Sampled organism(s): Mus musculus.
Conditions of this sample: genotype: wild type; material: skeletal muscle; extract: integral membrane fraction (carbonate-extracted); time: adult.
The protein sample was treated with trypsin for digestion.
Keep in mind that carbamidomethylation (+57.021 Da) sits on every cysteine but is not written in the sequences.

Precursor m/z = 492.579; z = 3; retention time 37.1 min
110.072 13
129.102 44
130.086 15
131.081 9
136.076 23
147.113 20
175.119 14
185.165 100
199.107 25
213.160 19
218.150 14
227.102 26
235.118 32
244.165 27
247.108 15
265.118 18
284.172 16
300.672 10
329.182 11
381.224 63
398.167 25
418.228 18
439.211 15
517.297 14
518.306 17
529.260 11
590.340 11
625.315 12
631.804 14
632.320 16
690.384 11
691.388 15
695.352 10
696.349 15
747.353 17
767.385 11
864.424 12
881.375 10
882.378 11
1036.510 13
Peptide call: (fo)-KDKEVTDDVSSPK
Chance of being right: 0.35
Other contenders: KDK(fo)EVTDDVSSPK - 0.25; K(fo)DKEVTDDVSSPK - 0.25; KDKEVT(fo)DDVSSPK - 0.05
Taxon: Mus musculus | Neutral mass: 1474.715 Da
Identified fragments, taking the likeliest candidate:
129.10 → a1
130.09 → y1-NH3
147.11 → y1
244.17 → y2
418.23 → y4
517.30 → y5
529.26 → b4
632.32 → y6
747.35 → y7